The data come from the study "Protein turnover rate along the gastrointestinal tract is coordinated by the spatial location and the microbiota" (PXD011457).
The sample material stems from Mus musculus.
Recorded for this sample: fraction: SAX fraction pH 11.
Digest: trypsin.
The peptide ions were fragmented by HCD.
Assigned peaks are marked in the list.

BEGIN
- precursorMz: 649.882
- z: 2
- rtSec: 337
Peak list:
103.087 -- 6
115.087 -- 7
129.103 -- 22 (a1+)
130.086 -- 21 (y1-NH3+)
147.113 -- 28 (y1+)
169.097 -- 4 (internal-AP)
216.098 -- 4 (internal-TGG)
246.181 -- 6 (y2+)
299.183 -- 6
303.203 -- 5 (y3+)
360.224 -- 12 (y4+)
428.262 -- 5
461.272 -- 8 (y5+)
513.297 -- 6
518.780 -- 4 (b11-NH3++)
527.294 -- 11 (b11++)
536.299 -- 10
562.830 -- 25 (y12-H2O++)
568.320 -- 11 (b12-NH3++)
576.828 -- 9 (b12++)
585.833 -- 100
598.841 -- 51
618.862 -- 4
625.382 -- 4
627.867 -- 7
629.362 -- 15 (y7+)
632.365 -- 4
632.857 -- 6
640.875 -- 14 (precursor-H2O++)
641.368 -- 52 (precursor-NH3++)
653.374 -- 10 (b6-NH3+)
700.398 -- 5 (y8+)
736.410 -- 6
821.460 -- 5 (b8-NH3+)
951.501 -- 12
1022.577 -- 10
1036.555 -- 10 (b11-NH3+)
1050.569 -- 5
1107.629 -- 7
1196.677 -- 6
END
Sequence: [Carbamidomethyl]-VARKSAPATGGVK
ID confidence: moderate, 65%
Other possibilities: something else, very low, 35%